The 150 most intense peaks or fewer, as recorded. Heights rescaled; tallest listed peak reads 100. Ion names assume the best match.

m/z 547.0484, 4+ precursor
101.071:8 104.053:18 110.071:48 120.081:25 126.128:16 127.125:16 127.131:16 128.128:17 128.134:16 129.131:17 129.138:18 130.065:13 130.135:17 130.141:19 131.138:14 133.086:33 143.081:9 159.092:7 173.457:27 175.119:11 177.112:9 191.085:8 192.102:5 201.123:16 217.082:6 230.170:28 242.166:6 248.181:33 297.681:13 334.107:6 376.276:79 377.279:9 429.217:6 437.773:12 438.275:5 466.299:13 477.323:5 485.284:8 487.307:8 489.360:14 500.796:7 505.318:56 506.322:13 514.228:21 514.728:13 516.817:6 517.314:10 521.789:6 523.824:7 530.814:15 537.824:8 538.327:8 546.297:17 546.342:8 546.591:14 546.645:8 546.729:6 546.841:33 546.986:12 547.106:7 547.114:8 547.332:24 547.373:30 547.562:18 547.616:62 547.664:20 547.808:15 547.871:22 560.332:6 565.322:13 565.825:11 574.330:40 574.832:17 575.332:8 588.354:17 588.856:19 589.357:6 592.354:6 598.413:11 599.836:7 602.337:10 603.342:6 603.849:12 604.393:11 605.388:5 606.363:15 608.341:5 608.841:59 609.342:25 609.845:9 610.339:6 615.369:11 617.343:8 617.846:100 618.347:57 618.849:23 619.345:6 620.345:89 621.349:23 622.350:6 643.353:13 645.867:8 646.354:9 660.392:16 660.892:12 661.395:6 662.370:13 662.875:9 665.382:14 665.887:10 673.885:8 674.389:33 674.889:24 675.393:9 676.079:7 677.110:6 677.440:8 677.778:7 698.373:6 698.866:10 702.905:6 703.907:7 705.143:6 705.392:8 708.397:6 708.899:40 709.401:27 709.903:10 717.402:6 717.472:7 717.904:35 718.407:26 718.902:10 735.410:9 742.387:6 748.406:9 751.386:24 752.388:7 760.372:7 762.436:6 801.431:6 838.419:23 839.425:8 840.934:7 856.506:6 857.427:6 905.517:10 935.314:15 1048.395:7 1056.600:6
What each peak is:
376.276,y1
505.318,y2
620.345,y3
751.386,y4
838.419,y5
437.773,b4^2
530.814,b5^2
574.330,b6^2
617.846,b7^2
674.389,b8^2
717.904,b9^2
840.934,b11^2
487.307,y2-H2O
602.337,y3-H2O
565.322,b6-H2O^2
608.841,b7-H2O^2
665.382,b8-H2O^2
708.899,b9-H2O^2
201.123,int. SL
334.107,int. SMD
104.053,Imm-M
159.092,Imm-W
230.170,cleaved tag
126.128,tag reporter
127.125,tag reporter
127.131,tag reporter
128.128,tag reporter
128.134,tag reporter
129.131,tag reporter
129.138,tag reporter
130.135,tag reporter
130.141,tag reporter
131.138,tag reporter
377.279,y1+i
438.275,b4^2+i
506.322,y2+i
565.825,b6-H2O^2+i
574.832,b6^2+i
575.332,b6^2+2i
603.342,y3-H2O+i
609.342,b7-H2O^2+i
609.845,b7-H2O^2+2i
618.347,b7^2+i
618.849,b7^2+2i
619.345,b7^2+3i
621.349,y3+i
622.350,y3+2i
665.887,b8-H2O^2+i
674.889,b8^2+i
675.393,b8^2+2i
709.401,b9-H2O^2+i
709.903,b9-H2O^2+2i
718.407,b9^2+i
718.902,b9^2+2i
752.388,y4+i
839.425,y5+i
Peptide call: (+229.16)-EK(+229.16)ASWSSLSMDEK(+229.16)
Reliability: 99%
Other candidates: -
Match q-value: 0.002
Source protein: Cytochrome c oxidase subunit 4 isoform 1, mitochondrial (COX4I1, P13073)
Location: 66-78
Observed mass: 2184.164 Da
Order not fixed by the main ion series: E1-S4

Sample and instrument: Source species: Homo sapiens. Sample details: material: sperm from semen; clinical group: normal. The peptides result from digestion with trypsin. Measured on Orbitrap Fusion (HCD).